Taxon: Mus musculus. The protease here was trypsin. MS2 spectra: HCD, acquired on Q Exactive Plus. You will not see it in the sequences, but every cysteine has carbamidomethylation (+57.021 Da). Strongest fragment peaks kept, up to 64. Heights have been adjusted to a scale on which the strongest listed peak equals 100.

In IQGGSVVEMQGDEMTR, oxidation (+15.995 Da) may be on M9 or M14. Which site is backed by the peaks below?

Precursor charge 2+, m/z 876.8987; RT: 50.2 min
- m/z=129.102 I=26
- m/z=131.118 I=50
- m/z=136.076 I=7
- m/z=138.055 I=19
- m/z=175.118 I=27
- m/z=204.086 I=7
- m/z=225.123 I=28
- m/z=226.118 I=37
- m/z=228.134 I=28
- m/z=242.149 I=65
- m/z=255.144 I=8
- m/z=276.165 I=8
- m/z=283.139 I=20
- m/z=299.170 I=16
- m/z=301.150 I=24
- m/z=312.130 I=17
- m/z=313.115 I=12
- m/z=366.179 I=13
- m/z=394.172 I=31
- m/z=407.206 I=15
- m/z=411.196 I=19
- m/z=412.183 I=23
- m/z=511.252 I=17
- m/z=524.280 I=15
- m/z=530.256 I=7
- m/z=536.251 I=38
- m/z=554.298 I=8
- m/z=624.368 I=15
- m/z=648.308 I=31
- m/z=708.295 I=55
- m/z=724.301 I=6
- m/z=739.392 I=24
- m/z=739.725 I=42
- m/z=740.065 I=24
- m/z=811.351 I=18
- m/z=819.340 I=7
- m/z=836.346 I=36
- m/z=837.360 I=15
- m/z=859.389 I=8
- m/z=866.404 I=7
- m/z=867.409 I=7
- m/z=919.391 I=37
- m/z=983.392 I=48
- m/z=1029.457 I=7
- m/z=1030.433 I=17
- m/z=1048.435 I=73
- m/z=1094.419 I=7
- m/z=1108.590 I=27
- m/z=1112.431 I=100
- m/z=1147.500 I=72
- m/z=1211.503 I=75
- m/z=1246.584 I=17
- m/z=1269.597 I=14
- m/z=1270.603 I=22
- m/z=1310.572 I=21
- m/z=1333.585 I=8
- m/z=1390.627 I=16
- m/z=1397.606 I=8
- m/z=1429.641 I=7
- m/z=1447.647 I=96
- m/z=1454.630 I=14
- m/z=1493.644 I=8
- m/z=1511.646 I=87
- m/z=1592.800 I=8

With the modification on M9 there is a fit to y4 at 536.251, y6 at 708.295 and y7 at 836.346; with it on M14 there is not. The location is M9: IQGGSVVEM(+15.99)QGDEMTR.

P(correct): 99%
Peak labels:
175.118  y1
225.123  b2-NH3
242.149  b2
276.165  y2
299.170  b3
301.150  int. GGSV
407.206  y3
524.280  b6-H2O
536.251  y4
708.295  y6
811.351  y15-H2O²⁺
819.340  y7-NH3
836.346  y7
919.391  y8-CH4SO
983.392  y8
1048.435  y9-CH4SO
1094.419  y9-H2O
1112.431  y9
1147.500  y10-CH4SO
1211.503  y10
1310.572  y11
1390.627  y13-CH4SO
1397.606  y12
1447.647  y14-CH4SO
1454.630  y13
1493.644  y14-H2O
1511.646  y14